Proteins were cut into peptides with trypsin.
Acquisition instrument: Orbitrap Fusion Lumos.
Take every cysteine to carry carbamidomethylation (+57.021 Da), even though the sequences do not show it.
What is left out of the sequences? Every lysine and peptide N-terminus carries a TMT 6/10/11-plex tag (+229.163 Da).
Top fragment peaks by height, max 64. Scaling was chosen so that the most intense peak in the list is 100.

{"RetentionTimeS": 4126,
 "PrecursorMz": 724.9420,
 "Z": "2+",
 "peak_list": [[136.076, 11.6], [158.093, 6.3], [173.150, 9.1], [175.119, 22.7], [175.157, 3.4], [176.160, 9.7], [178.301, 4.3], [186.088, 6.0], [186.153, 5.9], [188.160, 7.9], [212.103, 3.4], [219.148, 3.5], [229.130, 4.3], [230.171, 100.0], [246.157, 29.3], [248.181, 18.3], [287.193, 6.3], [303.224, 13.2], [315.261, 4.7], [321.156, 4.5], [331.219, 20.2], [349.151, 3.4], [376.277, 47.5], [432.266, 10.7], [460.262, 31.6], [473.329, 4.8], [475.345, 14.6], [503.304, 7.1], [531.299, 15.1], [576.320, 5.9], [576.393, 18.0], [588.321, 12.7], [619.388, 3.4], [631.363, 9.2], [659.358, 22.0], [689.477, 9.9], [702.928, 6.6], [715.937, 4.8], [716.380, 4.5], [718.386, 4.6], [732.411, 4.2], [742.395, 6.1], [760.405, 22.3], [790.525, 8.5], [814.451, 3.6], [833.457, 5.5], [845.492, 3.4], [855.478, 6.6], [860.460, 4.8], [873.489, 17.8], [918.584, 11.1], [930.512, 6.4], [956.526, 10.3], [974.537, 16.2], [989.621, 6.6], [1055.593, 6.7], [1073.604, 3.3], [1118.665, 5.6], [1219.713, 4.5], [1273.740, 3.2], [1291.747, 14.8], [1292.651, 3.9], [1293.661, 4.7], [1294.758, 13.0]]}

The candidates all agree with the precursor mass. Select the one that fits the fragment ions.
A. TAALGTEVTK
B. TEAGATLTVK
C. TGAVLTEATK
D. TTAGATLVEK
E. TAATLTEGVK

TEAGATLTVK, candidate B.

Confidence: 99%
Fragment matches: 230.17 tag ion | 376.28 y1 | 460.26 b2 | 760.41 b6 | 659.36 b5 | 331.22 b1 | 576.39 y3 | 873.49 b7 | 974.54 b8 | 531.30 b3 | 475.35 y2 | 303.22 a1 | 588.32 b4 | 918.58 y7 | 432.27 a2 | 956.53 b8-H2O | 689.48 y4 | 631.36 a5 | 790.53 y5 | 503.30 a3 | 1055.59 b9-H2O | 855.48 b7-H2O | 989.62 y8 | 742.40 b6-H2O | 1118.67 y9 | 715.94 precursor-H2O²⁺ | 732.41 a6 | 845.49 a7 | 1073.60 b9